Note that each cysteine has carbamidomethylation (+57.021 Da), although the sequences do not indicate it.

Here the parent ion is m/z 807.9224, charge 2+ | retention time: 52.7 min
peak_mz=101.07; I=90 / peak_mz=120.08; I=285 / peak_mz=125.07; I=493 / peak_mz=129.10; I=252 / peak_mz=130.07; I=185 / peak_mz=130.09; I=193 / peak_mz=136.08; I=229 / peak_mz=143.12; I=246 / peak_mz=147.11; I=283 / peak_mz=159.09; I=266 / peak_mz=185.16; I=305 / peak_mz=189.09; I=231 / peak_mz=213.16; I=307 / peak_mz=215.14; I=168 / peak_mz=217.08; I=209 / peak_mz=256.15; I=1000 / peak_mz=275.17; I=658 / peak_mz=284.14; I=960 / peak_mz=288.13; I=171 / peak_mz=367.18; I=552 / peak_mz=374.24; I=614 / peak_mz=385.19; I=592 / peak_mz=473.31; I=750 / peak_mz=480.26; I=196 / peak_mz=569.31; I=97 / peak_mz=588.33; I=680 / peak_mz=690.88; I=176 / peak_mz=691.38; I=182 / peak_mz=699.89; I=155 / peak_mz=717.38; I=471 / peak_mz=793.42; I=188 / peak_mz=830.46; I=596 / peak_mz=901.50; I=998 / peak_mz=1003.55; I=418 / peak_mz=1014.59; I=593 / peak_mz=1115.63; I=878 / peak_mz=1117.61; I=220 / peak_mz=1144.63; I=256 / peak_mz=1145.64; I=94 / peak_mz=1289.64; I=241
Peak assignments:
y1	147.11
y3	275.17
y4	374.24
y5	473.31
y6	588.33
y7	717.38
y8	830.46
y9	901.50
y10	1014.59
y11	1115.63
y13 2+	699.89
b2	217.08
y1-H2O	129.10
y1-NH3	130.09
y13-H2O 2+	690.88
a2	189.09
internal TL	215.14
internal PW-CO	256.15
internal PW	284.14
internal WT	288.13
internal PWT-H2O	367.18
internal PWT	385.19
internal PWTLA	569.31
immonium W	159.09
y13-H2O 2+ 13C	691.38
Best hit: SEPWTLALEN(+0.98)VVGAK
How sure: 0.99
Modifications: deamidation on N10; Elemental formula: C73H115N17O24; Mass error: +0.1 ppm; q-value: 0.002; From protein: Angiotensin-converting enzyme 2 (ACE2, Q9BYF1); Location: 563-577; Organism: Homo sapiens

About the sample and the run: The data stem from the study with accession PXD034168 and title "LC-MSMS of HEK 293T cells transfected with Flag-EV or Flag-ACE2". The sample derives from Homo sapiens. Affinity purification–mass spectrometry to identify proteins interacting with the SARS-CoV-2 entry receptor ACE2. HEK293T cells were transfected with Flag-tagged ACE2 or Flag empty vector, lysates were immunoprecipitated with anti-FLAG beads, and the whole gel lane was analysed in two replicates per condition. Conditions of this sample: strain: HEK293T; material: cell lysate; genotype: Flag-ACE2 overexpression; treatment: bait: Flag-ACE2; extract: anti-FLAG M2 immunoprecipitation, whole gel lane. Digestion protease: trypsin. Mass spectrometer: Q Exactive HF. Fragmentation method: HCD.